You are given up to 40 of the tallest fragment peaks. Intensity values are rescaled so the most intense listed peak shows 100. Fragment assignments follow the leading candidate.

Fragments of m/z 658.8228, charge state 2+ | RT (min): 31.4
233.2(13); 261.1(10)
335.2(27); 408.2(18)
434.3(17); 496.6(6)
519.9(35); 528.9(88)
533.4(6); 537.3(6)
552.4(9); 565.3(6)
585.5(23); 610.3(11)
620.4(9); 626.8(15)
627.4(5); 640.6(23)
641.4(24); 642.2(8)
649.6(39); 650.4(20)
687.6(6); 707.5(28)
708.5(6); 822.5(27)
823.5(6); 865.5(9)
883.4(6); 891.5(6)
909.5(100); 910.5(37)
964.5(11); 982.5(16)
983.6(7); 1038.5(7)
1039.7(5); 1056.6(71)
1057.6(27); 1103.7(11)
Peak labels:
335.2,y3
434.3,y4
533.4,y5
620.4,y6
707.5,y7
822.5,y8
909.5,y9
1056.6,y10
528.9,y10^2+
585.5,y11^2+
261.1,b2
408.2,b3
610.3,b5
883.4,b8
982.5,b9
891.5,y9-H2O
1038.5,y10-H2O
519.9,y10-H2O^2+
865.5,b8-H2O
964.5,b9-H2O
233.2,a2
649.6,p-H2O^2+
708.5,y7 13C
823.5,y8 13C
910.5,y9 13C
983.6,b9 13C
1039.7,y10-H2O 13C
1057.6,y10 13C
Ranking:
- FLM(+15.99)SDSSVVSTK [99%]
Mods: oxidation on M3; Chemical formula: C56H93N13O21S; Calculated mass: 1315.6330 Da; Intensity explained: 83%; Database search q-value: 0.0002; Stretches of unproven order: S10-K12

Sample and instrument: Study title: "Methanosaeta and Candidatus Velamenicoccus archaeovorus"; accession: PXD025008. Experimental condition: run type: fraction series; organism: Methanosaeta and Candidatus Velamenicoccus archaeovorus (enrichment culture); material: cells; medium: methanogenic medium with limonene as carbon source; extract: 10 000 S pellet (10kS cells); fraction: gel slice 02. enzyme=trypsin. Fragment spectra were generated by CID and measured on LTQ Orbitrap Velos. The fragment scans are low resolution (about ±0.5 m/z).